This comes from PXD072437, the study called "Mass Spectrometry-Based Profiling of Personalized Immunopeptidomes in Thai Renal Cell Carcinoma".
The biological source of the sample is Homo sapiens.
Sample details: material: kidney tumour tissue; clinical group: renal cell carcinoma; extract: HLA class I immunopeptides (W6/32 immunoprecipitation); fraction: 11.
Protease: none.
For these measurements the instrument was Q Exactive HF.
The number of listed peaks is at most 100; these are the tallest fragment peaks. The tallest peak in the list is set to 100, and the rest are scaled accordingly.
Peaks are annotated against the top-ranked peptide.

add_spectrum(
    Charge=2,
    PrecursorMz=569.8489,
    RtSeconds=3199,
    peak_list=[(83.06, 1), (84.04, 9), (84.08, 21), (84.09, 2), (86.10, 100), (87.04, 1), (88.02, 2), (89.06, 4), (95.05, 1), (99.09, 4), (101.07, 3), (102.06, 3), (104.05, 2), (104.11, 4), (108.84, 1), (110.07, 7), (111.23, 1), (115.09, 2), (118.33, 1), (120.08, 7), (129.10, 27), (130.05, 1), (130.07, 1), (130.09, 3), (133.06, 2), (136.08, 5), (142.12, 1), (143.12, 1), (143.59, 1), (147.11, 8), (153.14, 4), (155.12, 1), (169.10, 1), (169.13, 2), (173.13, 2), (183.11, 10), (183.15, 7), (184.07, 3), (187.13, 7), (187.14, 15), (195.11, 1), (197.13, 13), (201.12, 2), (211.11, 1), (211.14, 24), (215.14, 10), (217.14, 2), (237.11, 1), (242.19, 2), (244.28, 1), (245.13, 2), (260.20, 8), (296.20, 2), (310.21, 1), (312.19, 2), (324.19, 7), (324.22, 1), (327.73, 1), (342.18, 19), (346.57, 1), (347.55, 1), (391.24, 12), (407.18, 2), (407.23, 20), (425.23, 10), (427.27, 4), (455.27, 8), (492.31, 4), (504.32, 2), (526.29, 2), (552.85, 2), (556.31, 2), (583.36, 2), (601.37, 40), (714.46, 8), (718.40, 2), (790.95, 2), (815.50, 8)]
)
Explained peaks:
  147.11 y1 +K
  260.20 y2 +L
  391.24 y3 +M
  504.32 y4 +L
  601.37 y5 +P
  714.46 y6 +L
  815.50 y7 +T
  211.11 b2 +[Gln->pyro-Glu]-QV
  324.19 b3 +L
  425.23 b4 +T
  129.10 y1-18
  130.09 y1-17
  242.19 y2-18
  407.23 b4-18
  84.04 a1
  183.11 a2
  296.20 a3
  183.15 internal LP-28
  187.14 internal LT-28
  197.13 internal LT-18
  211.14 internal LP
  215.14 internal LT
  217.14 internal LM-28
  245.13 internal LM
  312.19 internal TLP
  342.18 internal PLM
  455.27 internal LPLM
  84.08 imm. K-17
  86.10 imm. L/I
  101.07 imm. Q
  104.05 imm. M
Possible identities:
* [Gln->pyro-Glu]-QVLTLPLMLK	firm
PTMs: cyclisation to pyroglutamate on the N-terminus
Calculated monoisotopic mass: 1137.6832 Da
Matched intensity: 78%
Species: Homo sapiens